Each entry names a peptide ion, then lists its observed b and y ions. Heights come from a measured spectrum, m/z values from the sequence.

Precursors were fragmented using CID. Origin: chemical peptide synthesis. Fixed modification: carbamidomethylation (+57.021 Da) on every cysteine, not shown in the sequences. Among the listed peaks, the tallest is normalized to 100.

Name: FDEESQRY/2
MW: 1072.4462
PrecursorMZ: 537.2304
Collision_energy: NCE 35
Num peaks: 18
182.081 54 y1
263.103 61 b2
277.140 3 y4++
338.182 33 y2
341.661 2 y5++
392.145 34 b3
406.183 6 y6++
446.693 70 b7++
463.696 3 y7++
466.241 26 y3
521.188 37 b4
553.273 99 y4
608.220 7 b5
682.315 63 y5
736.278 5 b6
811.358 100 y6
892.380 64 b7
926.385 18 y7

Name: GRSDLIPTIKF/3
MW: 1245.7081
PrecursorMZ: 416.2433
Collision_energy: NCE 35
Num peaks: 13
166.086 1 y1
214.130 2 b2
294.181 14 y2
301.162 3 b3
303.186 100 y5++
321.682 56 b6++
370.208 2 b7++
407.265 2 y3
508.313 1 y4
529.273 22 b5
541.322 3 b10++
605.366 60 y5
642.357 67 b6

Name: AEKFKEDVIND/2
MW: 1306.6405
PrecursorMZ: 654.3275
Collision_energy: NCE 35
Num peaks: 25
201.087 5 b2
248.088 30 y2
329.182 6 b3
361.172 10 y3
367.198 2 b6++
416.706 2 y7++
424.711 1 b7++
460.240 9 y4
474.245 11 b8++
476.250 15 b4
490.240 2 y8++
530.787 22 b9++
554.288 65 y9++
575.267 6 y5
587.809 49 b10++
604.345 11 b5
618.809 11 y10++
704.310 5 y6
733.388 11 b6
832.405 19 y7
848.415 21 b7
947.483 51 b8
979.473 38 y8
1060.567 100 b9
1107.568 8 y9

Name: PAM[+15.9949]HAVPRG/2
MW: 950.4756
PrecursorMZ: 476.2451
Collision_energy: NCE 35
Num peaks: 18
169.097 11 b2
232.140 3 y2
312.152 7 b6++
316.133 38 b3
318.682 19 y6++
329.193 84 y3
360.679 29 b7++
392.200 91 y7++
428.262 100 y4
438.729 21 b8++
453.191 20 b4
499.299 68 y5
524.229 27 b5
623.297 51 b6
636.358 81 y6
720.350 3 b7
783.393 11 y7
854.430 3 y8

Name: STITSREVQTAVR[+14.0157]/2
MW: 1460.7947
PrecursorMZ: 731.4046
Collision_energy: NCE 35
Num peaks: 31
288.203 3 y2
302.171 7 b3
323.680 2 b6++
344.211 2 y6++
359.240 7 y3
388.201 2 b7++
403.219 4 b4
408.732 3 y7++
437.735 3 b8++
460.288 11 y4
486.783 5 y8++
490.251 7 b5
501.764 10 b9++
530.299 8 y9++
552.288 11 b10++
580.823 10 y10++
588.346 23 y5
637.341 14 b12++
646.352 31 b6
687.415 100 y6
687.889 24 y12++
775.394 12 b7
816.457 31 y7
874.463 18 b8
972.559 1 y8
1002.521 18 b9
1059.591 4 y9
1103.569 10 b10
1160.638 2 y10
1174.606 25 b11
1273.675 65 b12

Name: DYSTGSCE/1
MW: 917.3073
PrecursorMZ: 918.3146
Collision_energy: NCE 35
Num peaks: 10
308.091 11 y2
366.130 3 b3
395.123 7 y3
452.145 15 y4
524.199 4 b5
553.192 78 y5
611.231 32 b6
640.224 100 y6
771.261 92 b7
803.288 10 y7

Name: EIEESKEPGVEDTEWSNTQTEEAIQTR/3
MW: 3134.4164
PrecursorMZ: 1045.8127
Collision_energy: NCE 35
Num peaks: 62
358.677 1 b6++
372.177 3 b3
404.225 47 y3
474.243 4 y8++
500.235 4 b9++
501.219 4 b4
517.309 32 y4
538.273 2 y9++
549.769 2 b10++
588.251 32 b5
614.291 4 b11++
645.818 8 y11++
671.804 7 b12++
689.334 3 y12++
716.346 11 b6
717.389 36 y6
722.328 3 b13++
782.374 22 y13++
786.849 13 b14++
845.389 54 b7
846.432 57 y7
846.895 24 y14++
879.889 35 b15++
897.419 11 y15++
923.405 34 b16++
942.441 6 b8
947.479 58 y8
954.932 10 y16++
980.426 7 b17++
999.463 4 b9
1019.453 46 y17++
1030.950 19 b18++
1068.988 3 y18++
1075.538 25 y9
1094.979 9 b19++
1097.498 7 y19++
1098.531 31 b10
1146.025 100 y20++
1176.585 30 y10
1210.025 12 b21++
1210.546 31 y21++
1227.574 10 b11
1274.546 32 b22++
1290.628 28 y11
1310.064 17 b23++
1318.109 8 y23++
1342.601 10 b12
1366.606 64 b24++
1377.661 39 y12
1382.631 8 y24++
1430.636 16 b25++
1443.649 5 b13
1447.152 2 y25++
1481.160 3 b26++
1503.694 2 y26++
1563.740 8 y13
1572.691 18 b14
1692.782 3 y14
1758.771 7 b15
1793.830 1 y15
1845.802 2 b16
1959.845 3 b17

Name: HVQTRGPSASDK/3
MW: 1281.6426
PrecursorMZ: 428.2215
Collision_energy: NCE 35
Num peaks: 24
147.113 10 y1
175.090 2 y3++
233.624 2 b4++
237.135 24 b2
262.140 4 y2
311.675 8 b5++
340.185 3 b6++
349.172 6 y3
388.712 9 b7++
409.212 15 y8++
420.209 25 y4
432.228 3 b8++
459.736 5 y9++
466.241 6 b4
467.746 8 b9++
507.241 6 y5
511.262 15 b10++
523.765 67 y10++
568.776 100 b11++
573.299 64 y11++
604.294 2 y6
622.342 1 b5
661.315 3 y7
918.464 3 y9

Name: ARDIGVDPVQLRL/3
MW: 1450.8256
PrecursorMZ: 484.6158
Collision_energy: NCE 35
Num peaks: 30
201.147 5 y3++
228.146 3 b2
257.143 1 b5++
265.176 4 y4++
288.203 3 y2
306.677 4 b6++
314.711 4 y5++
343.172 2 b3
363.237 78 y6++
364.190 35 b7++
401.287 13 y3
412.717 24 b8++
420.751 29 y7++
456.257 18 b4
462.251 100 b9++
470.285 43 y8++
513.278 5 b5
526.280 16 b10++
529.346 40 y4
555.338 2 y10++
582.822 12 b11++
612.346 17 b6
612.851 8 y11++
628.414 4 y5
660.873 25 b12++
725.467 16 y6
727.373 33 b7
824.426 4 b8
840.494 4 y7
923.495 2 b9

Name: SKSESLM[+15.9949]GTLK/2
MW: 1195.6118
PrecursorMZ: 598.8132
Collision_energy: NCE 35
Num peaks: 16
216.134 22 b2
260.197 2 y2
303.166 4 b3
418.266 6 y4
432.209 6 b4
519.241 2 b5
555.297 9 y10++
565.301 8 y5
632.325 3 b6
678.385 8 y6
765.417 25 y7
779.360 3 b7
894.460 21 y8
937.430 4 b9
981.492 100 y9
1050.514 8 b10

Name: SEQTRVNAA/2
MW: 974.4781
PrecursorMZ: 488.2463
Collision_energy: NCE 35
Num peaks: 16
161.092 12 y2
217.082 13 b2
275.135 13 y3
345.140 6 b3
374.203 11 y4
380.209 35 y7++
408.204 25 b7++
443.723 100 b8++
444.730 9 y8++
446.188 6 b4
530.305 10 y5
602.289 16 b5
631.352 13 y6
701.358 32 b6
759.411 30 y7
815.401 29 b7